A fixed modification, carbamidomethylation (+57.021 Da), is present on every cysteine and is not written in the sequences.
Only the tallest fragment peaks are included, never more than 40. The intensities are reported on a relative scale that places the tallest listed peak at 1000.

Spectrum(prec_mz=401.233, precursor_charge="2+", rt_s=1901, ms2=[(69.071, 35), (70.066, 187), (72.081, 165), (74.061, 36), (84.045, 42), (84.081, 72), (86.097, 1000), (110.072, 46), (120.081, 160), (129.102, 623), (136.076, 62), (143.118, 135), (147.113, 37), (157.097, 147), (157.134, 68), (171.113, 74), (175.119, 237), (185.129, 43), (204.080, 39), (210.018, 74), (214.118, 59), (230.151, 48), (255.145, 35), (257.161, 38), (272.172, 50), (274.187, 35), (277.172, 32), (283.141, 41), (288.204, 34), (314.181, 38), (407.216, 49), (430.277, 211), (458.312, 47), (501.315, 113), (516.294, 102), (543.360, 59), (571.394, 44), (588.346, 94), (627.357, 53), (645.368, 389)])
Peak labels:
  86.10 imm L/I
  175.12 y1
  214.12 int AAA
  283.14 b4-H2O
  288.20 y2
  430.28 y4
  501.32 y5
Candidate: SAAAAAALR
Probability correct: 0.95
Not ruled out: -
Mods: none; Formula: C33H60N12O11; Matched intensity: 35%; Bonds covered: 4 of 8; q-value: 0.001; Neutral mass: 800.451 Da; Order taken from the database: S1-A4

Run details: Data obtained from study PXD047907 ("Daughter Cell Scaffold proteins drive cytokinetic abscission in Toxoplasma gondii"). Sample from Toxoplasma gondii GT1. Sample details: material: tachyzoites. Protease for the digest: trypsin. Instrument for these spectra: Q Exactive.